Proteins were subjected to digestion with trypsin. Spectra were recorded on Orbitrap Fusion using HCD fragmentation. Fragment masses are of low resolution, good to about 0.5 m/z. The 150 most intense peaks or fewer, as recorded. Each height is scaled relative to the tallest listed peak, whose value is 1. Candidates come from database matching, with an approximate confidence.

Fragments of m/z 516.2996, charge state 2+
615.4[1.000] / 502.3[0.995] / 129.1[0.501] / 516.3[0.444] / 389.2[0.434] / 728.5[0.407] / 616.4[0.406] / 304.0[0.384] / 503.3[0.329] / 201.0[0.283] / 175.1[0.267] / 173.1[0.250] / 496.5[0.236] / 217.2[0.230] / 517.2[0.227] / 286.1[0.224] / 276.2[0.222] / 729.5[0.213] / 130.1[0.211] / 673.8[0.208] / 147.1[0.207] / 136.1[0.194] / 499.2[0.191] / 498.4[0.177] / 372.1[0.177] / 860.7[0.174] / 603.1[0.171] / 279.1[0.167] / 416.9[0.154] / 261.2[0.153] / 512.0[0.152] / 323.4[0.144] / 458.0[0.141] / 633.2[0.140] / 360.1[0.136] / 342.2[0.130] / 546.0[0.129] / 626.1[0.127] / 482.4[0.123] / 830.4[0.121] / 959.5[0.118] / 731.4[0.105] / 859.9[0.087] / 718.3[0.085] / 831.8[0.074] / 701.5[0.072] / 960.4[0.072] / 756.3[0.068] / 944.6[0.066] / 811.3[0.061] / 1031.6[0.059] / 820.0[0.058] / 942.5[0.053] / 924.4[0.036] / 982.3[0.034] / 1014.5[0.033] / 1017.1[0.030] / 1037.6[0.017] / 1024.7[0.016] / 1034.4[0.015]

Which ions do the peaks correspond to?
  173.1 b2
  175.1 y1
  276.2 y2
  286.1 b3-H2O
  304.0 b3
  389.2 y3
  502.3 y4
  503.3 y4 M+1
  615.4 y5
  616.4 y5 M+1
  728.5 y6
  729.5 y6 M+1

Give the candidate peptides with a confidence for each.
GDMLLLLTR [99%]

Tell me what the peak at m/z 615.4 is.
m/z 615.4 is labelled y5, which refers to the last 5 residues (LLLTR), charge 1+.

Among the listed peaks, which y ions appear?
y1, y2, y3, y4, y5 and y6.

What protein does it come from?
EIF-2-alpha kinase activator GCN1 (gcn1.L, A0A1L8I066), residues 1065 to 1073; the same sequence is also encoded elsewhere (other genes: 2).